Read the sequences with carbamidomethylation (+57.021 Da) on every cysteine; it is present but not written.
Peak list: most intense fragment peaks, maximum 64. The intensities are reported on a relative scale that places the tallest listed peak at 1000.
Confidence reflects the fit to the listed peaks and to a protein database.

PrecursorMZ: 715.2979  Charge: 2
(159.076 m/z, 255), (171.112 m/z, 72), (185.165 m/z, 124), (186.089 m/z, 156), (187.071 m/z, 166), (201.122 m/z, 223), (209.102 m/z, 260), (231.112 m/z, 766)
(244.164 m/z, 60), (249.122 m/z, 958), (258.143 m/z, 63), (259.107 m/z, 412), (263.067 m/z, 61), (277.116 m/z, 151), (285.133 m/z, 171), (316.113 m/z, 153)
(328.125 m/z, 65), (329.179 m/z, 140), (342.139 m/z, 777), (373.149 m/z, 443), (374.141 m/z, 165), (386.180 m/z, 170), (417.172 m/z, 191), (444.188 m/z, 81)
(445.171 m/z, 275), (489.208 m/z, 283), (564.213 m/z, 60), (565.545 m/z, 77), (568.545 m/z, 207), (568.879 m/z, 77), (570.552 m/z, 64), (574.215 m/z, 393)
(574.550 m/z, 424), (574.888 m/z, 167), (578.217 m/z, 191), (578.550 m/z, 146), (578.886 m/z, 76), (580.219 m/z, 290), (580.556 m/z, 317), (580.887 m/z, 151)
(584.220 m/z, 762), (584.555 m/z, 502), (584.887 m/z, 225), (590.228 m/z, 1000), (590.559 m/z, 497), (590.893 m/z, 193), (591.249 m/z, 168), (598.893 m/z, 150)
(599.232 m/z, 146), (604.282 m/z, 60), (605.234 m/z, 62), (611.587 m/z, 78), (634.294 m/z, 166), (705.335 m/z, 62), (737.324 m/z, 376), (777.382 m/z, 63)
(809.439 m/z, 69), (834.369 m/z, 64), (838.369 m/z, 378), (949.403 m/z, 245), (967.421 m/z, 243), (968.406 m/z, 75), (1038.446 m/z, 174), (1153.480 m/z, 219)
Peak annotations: {"y3 +HAD": 342.139, "y4 +F": 489.208, "y6 +FT": 737.324, "y7 +T": 838.369, "y8 +E": 967.421, "y9 +A": 1038.446, "y10 +N[Deamidated]": 1153.480, "b2 +EF": 277.116, "y2-18": 187.071, "y8-18": 949.403, "b2-18": 259.107, "b4-18": 445.171, "b5-18": 574.215, "a2": 249.122, "internal-N[Deamidated]AE": 316.113, "internal-TFH": 386.180}
Possible sequences:
- EFN[Deamidated]AETFTFHAD - 0.99
Theoretical neutral mass: 1428.5834 Da | Error: -1.5 ppm | Explained intensity: 35% | Bond coverage: 7 of 11 | Source protein: Albumin (ALB, P02768) | Species: Homo sapiens | Measured neutral mass: 1428.581 Da

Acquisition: Source organism: Homo sapiens. The study asks how vaccine adjuvants change the proteins secreted by human monocytes, and whether this response differs between donor groups. Monocytes were incubated with vehicle, Alum, MPLA (a TLR4 agonist) or R848 (a TLR7/8 agonist). The culture supernatants were then profiled by label-free LC-MS proteomics. Conditions of this sample: material: monocyte culture supernatant (secretome); method: SDS-PAGE in-gel digest, nanoLC-MS/MS Q Exactive HCD, label-free. The experiment used HCD for fragmentation.